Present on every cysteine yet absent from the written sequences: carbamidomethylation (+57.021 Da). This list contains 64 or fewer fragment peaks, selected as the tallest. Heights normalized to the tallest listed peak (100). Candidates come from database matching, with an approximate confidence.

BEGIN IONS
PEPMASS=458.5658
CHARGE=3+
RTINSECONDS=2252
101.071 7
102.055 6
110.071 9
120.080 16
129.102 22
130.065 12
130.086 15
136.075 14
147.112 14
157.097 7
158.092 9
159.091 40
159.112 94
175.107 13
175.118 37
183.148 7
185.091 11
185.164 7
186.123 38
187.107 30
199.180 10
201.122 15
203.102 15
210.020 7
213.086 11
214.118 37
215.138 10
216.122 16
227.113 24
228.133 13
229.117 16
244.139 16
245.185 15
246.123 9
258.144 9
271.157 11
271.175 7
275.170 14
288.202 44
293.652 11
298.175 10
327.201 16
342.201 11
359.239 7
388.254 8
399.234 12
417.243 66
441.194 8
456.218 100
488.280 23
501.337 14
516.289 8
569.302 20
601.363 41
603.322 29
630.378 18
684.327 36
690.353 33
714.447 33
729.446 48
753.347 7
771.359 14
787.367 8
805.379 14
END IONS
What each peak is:
- 175.118: y1 +R
- 288.202: y2 +L
- 417.243: y3 +E
- 603.322: y4 +W
- 690.353: y5 +S
- 805.379: y6 +D
- 244.139: b2 +SR
- 456.218: b4 +PD
- 569.302: b5 +I
- 684.327: b6 +D
- 771.359: b7 +S
- 158.092: y1-NH3
- 271.175: y2-NH3
- 399.234: y3-H2O
- 293.652: y4-NH3(2+)
- 787.367: y6-H2O
- 227.113: b2-NH3
- 753.347: b7-H2O
- 185.091: int(PD-CO)
- 201.122: int(DI-CO)
- 213.086: int(PD)
- 229.117: int(DI)
- 441.194: int(PDID)
- 102.055: immonium E
- 159.091: immonium W
Suggested sequence: SRPDIDSWELR 99%
Modified residues: none; Formula: C59H92N18O20; Monoisotopic mass: 1372.6735 Da; Precursor error: +1.5 ppm; Intensity explained: 46%; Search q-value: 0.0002; Protein match: Cytochrome c oxidase subunit 5A, mitochondrial (LOC116286447, A0A6P8GZ86)

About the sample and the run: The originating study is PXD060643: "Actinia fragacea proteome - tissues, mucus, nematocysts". This sample is of Actinia fragacea origin. Proteins were cut into peptides with trypsin. Spectra were acquired on Q Exactive HF.